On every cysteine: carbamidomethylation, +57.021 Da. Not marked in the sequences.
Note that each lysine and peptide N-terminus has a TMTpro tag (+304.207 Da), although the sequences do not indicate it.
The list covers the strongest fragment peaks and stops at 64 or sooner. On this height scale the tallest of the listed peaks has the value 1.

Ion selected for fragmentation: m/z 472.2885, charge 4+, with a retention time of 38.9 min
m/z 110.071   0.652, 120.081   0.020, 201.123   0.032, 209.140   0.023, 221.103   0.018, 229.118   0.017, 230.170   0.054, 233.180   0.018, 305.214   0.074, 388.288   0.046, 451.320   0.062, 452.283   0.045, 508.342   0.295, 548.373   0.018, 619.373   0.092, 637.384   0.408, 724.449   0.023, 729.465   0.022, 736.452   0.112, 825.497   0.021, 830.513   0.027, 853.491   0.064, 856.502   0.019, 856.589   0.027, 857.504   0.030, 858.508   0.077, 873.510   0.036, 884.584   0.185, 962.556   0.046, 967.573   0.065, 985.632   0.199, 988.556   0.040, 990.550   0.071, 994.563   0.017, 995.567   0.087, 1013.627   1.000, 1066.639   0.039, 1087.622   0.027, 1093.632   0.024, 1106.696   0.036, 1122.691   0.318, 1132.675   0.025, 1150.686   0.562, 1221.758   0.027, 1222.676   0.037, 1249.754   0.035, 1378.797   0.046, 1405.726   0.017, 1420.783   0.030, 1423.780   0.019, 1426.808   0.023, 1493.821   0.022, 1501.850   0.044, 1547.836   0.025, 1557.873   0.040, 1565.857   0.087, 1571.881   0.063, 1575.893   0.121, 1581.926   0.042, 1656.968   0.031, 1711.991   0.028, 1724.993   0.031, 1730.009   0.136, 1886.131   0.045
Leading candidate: FKEHVEGK, 0.99
PTMs: only the fixed ones; Precursor mass error: +0.3 ppm; Backbone bonds with an ion: 7 of 7; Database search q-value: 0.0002; Protein: Aminopeptidase (Npepps, F1M9V7); Location: 730-737; Taxon: Rattus norvegicus; Neutral mass: 1885.125 Da
Assignments: 110.071 Imm-H; 120.081 Imm-F; 201.123 VE-CO internal; 229.118 VE internal; 305.214 cleaved tag; 451.320 y1; 452.283 b1; 508.342 y2; 619.373 y3-H2O; 637.384 y3; 736.452 y4; 856.589 a2; 873.510 y5; 884.584 b2; 985.632 a3; 1013.627 b3; 1122.691 a4; 1132.675 b4-H2O; 1150.686 b4; 1221.758 a5; 1249.754 b5; 1378.797 b6; 1886.131 prec

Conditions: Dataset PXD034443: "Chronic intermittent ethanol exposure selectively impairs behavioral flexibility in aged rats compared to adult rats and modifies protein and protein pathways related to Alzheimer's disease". Sample source (organism): Rattus norvegicus. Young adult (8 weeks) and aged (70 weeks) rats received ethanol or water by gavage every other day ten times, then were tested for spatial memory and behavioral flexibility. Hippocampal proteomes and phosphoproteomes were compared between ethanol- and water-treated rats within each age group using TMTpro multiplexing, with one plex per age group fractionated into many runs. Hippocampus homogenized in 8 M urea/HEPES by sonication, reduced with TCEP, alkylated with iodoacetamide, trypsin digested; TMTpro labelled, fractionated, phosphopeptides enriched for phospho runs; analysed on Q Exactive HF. Sample details: material: hippocampus; time: young adult (8 weeks old at start); tmt mix: ethanol gavage and water gavage rats; fraction: 10. The proteins had been digested by trypsin. Spectra from Q Exactive HF.